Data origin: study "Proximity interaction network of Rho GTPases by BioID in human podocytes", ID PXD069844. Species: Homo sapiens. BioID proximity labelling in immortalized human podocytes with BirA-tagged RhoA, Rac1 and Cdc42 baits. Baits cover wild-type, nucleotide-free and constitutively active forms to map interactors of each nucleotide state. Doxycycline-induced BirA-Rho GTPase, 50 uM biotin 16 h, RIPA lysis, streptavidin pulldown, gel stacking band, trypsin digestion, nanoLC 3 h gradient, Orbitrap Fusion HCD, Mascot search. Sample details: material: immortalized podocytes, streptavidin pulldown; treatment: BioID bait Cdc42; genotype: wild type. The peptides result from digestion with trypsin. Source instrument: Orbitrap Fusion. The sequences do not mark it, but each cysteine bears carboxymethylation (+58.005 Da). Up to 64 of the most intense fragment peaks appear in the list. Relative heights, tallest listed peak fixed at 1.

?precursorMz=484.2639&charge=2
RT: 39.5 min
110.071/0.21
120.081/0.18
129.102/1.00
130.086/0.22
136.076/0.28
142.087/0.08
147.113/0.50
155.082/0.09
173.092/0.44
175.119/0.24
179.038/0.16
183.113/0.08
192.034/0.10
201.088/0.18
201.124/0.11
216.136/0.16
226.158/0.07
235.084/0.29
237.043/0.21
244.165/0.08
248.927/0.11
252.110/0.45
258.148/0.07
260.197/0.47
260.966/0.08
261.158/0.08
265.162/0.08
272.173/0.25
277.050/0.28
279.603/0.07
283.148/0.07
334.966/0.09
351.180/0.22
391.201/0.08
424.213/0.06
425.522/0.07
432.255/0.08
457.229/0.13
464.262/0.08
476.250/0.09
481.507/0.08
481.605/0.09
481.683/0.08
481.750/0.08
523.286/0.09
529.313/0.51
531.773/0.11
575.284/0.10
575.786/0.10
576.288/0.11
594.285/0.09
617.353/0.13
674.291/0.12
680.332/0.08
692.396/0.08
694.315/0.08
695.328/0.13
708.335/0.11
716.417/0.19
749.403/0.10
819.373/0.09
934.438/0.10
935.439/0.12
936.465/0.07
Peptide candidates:
1. NHVIEDIK	98%
PTMs: none; Elemental formula: C42H70N12O14; Precursor mass error: -0.2 ppm; Bonds covered: 5 of 7; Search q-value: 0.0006; Precursor neutral mass: 966.513 Da; Order not shown by the fragments: N1-H2, E5-D6
Identified fragments: 147.113 is y1; 260.197 is y2; 617.353 is y5; 716.417 is y6; 252.110 is b2; 351.180 is b3; 464.262 is b4; 708.335 is b6; 129.102 is y1-H2O; 130.086 is y1-NH3; 235.084 is b2-NH3; 576.288 is b5-NH3; 457.229 is internal-VIED; 110.071 is Imm-H